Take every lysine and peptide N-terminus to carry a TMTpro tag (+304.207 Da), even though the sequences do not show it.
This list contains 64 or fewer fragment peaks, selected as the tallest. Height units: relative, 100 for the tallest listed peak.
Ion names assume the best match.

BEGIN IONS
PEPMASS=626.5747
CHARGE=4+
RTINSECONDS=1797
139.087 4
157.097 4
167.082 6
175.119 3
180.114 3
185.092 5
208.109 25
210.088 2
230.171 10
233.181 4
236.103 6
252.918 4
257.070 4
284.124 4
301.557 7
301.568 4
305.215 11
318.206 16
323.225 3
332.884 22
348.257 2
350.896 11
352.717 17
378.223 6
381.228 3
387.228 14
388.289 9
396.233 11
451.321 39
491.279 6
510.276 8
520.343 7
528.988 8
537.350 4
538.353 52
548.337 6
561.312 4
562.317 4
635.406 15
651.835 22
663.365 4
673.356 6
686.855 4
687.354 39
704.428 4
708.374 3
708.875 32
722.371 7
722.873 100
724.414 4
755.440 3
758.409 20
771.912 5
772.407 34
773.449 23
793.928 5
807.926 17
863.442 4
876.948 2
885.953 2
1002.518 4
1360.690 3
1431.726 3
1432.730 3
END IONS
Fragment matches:
y1+ +K	451.321
y2+ +S	538.353
y3+ +P	635.406
y3++	318.206
b2+ +GE	491.279
b3+ +A	562.317
b4+ +T	663.365
b6+ +AE	863.442
b7++ +R	510.276
b10++ +PGE	651.835
b11++ +A	687.354
b12++ +A	722.873
b13++ +V	772.407
b14++ +A	807.926
y2-H2O+	520.343
y4-H3PO4+	704.428
y4-H3PO4++	352.717
y5-H3PO4++	396.233
b7-NH3+	1002.518
b16-H3PO4++	885.953
internal PS-CO	157.097
internal PS-H2O	167.082
internal PS	185.092
internal PGE	284.124
cleaved tag	305.215
Candidates: {"GEATAERPGEAAVASS[Phospho]PSK": "firm"}
Chemical formula: C90[13C]14H174N25[15N]4O39P
Backbone bonds with an ion: 13 of 18
Protein match: Myristoylated alanine-rich C-kinase substrate (Marcks, P26645)
Residues: 12-30
Neutral mass: 2502.270 Da
Residues whose order the peaks leave open: G1-E2, A5-E6, P8-E10, S15-S16

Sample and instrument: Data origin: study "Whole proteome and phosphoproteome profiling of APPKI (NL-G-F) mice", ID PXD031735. The material is from Mus musculus. Sample conditions: material: brain. Proteins were proteolysed with trypsin. The peptide ions were fragmented by HCD; the mass spectrometer was Q Exactive HF.